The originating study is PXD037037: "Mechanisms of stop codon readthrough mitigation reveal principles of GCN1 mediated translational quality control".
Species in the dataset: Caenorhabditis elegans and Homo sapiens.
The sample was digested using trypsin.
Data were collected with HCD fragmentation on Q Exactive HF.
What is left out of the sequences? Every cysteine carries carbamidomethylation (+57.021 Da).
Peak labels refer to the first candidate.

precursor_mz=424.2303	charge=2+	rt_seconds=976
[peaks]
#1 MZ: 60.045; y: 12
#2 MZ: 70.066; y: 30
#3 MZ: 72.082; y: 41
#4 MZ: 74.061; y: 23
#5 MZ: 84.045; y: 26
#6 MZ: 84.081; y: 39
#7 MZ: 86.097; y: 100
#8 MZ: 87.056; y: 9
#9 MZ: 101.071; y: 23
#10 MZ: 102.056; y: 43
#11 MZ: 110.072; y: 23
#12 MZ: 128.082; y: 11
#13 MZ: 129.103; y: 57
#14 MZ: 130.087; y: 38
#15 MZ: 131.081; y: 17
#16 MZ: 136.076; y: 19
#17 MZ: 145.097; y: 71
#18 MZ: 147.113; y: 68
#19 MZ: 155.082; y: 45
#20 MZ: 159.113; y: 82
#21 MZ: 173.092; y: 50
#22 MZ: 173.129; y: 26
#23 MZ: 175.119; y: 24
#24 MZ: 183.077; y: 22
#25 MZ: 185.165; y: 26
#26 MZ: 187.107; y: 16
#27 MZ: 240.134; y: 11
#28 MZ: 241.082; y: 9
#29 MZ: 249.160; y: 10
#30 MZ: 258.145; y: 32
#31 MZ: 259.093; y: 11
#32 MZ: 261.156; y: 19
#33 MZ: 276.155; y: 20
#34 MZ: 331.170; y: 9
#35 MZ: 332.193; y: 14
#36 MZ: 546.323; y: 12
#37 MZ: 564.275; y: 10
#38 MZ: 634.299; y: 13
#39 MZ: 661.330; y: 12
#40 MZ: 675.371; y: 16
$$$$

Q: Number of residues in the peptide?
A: 8 residues in total.

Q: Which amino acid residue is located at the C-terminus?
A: K = lysine.

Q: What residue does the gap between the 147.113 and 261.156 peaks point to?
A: Gap: 114.043 | Match: asparagine (N) | Residue mass: 114.043

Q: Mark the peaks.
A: 147.113 is y1 +K | 261.156 is y2 +N | 332.193 is y3 +A | 546.323 is y5 +TL | 675.371 is y6 +E | 173.092 is b2 +TA | 129.103 is y1-H2O | 130.087 is y1-NH3 | 155.082 is b2-H2O | 74.061 is a1 | 145.097 is a2 | 84.045 is immonium E-H2O | 84.081 is immonium K-NH3 | 86.097 is immonium L/I | 87.056 is immonium N | 102.056 is immonium E

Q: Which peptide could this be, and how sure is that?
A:
1. TAETLANK	99%